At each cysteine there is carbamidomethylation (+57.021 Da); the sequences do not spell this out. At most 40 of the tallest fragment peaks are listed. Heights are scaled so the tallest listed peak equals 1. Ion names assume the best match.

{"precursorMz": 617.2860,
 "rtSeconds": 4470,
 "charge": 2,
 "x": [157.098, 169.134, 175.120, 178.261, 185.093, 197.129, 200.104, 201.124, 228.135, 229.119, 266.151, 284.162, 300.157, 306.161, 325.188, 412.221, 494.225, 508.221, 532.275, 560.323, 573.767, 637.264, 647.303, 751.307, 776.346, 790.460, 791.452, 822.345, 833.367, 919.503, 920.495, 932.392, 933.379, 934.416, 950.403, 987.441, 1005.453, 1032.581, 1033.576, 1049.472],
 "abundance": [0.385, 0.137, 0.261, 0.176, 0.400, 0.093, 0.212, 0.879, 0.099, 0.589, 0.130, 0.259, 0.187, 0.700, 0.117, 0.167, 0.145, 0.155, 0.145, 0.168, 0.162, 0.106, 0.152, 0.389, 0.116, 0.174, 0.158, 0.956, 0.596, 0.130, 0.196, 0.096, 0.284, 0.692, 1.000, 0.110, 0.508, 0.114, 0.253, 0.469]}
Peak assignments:
175.12	y1 +R
532.28	y4 +LED
647.30	y5 +D
776.35	y6 +E
833.37	y7 +G
934.42	y8 +T
1005.45	y9 +A
229.12	b2 +DL
300.16	b3 +A
987.44	y9-H2O
494.23	y9-H2O 2+
201.12	a2
Ranking: {"DLATGEDLEDR": "almost certain"}
PTMs: none
Elemental formula: C49H80N14O23
Mass error: +4.4 ppm
Intensity explained: 36%
Backbone bonds with an ion: 7 of 10
Measured neutral mass: 1232.557 Da

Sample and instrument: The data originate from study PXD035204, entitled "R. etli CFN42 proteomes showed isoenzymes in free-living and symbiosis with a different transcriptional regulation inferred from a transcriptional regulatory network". Taxonomy: Rhizobium etli CFN 42. Experimental condition: strain: CFN42; material: bacteroids from root nodules; setting: symbiosis with Phaseolus vulgaris; time: 18 days post-inoculation. The digesting enzyme was trypsin. The measurements used LTQ as the mass spectrometer and HCD for fragmentation.